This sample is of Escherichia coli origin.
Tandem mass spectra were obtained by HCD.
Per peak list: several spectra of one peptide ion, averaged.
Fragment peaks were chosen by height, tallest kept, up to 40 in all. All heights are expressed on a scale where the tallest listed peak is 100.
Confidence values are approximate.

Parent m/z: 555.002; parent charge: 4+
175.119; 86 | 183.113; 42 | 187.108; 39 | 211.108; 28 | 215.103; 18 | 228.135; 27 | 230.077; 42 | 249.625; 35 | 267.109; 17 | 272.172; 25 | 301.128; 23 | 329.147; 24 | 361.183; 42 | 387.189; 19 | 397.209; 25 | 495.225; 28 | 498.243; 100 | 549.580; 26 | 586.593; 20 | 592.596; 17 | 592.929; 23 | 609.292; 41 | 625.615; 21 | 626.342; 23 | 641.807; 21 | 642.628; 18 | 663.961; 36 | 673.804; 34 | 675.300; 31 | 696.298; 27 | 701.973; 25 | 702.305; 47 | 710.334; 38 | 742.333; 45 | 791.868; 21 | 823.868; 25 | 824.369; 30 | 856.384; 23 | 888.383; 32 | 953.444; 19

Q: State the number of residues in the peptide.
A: Length: 18 residues.

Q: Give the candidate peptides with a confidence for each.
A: LNDVEYHESIDEM(+15.99)KHADR
Confidence: 99%

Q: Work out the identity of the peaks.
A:
175.119  y_1
187.108  internal DV-28
211.108  b_2-17
215.103  internal DV
228.135  b_2
230.077  internal ND
249.625  y_4(2+)
267.109  internal HE
301.128  internal YH
329.147  internal NDV
361.183  y_3
387.189  y_6(2+)
495.225  y_12(3+)
498.243  y_4
549.580  y_13(3+)
592.596  y_14(3+)
592.929  y_14(3+) M+1
625.615  y_15(3+)
626.342  y_5
641.807  y_11-64(2+)
663.961  y_16(3+)
673.804  y_11(2+)
701.973  y_17(3+)
702.305  y_17(3+) M+1
710.334  y_12-64(2+)
742.333  y_12(2+)
791.868  y_13-64(2+)
823.868  y_13(2+)
824.369  y_13(2+) M+1
856.384  y_14-64(2+)
888.383  y_14(2+)
953.444  y_8-64

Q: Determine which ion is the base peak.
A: That's y_4 at m/z 498.243, in other words the last 4 residues (HADR), charge 1+.